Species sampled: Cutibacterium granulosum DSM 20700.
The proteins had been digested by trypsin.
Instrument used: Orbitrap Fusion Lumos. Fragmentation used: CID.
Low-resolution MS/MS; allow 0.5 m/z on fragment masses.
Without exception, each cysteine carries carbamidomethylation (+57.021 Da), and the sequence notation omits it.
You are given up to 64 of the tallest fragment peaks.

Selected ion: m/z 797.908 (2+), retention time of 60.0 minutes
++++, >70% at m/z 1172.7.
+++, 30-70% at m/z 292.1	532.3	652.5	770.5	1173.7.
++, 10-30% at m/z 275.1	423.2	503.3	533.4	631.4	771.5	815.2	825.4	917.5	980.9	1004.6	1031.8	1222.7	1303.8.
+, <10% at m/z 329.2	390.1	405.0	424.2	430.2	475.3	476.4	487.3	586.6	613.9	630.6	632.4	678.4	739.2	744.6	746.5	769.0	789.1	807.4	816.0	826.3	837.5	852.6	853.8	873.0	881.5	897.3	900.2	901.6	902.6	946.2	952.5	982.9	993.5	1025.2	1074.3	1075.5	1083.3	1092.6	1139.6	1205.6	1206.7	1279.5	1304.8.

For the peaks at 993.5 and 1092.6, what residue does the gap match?
Between the peaks lies a gap of 99.1, matching valine (V), for which the residue mass is 99.1.

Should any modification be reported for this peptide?
No modifications to list.

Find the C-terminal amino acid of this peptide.
R (arginine).

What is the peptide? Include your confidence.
{"YQMPASFPAVLSQR": 0.99}

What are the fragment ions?
390.1 -> y3 +SQR; 503.3 -> y4 +L; 770.5 -> y7 +PAV; 917.5 -> y8 +F; 1004.6 -> y9 +S; 1172.7 -> y11 +PA; 1303.8 -> y12 +M; 652.5 -> y12^2; 292.1 -> b2 +YQ; 423.2 -> b3 +M; 678.4 -> b6 +PAS; 825.4 -> b7 +F; 993.5 -> b9 +PA; 1092.6 -> b10 +V; 1205.6 -> b11 +L; 275.1 -> b2-NH3; 807.4 -> b7-H2O; 1075.5 -> b10-NH3; 789.1 -> parent-H2O^2; 424.2 -> b3 iso1; 771.5 -> y7 iso1; 826.3 -> b7 iso1; 1173.7 -> y11 iso1; 1206.7 -> b11 iso1; 1304.8 -> y12 iso1

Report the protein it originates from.
PAC2 family protein (H641_01341, U1GJD6), residues 169 to 182.

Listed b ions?
b2, b3, b6, b7, b9, b10 and b11.

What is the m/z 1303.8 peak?
The peak at m/z 1303.8 is the ion y12, which here means the last 12 residues (MPASFPAVLSQR), charge 1+.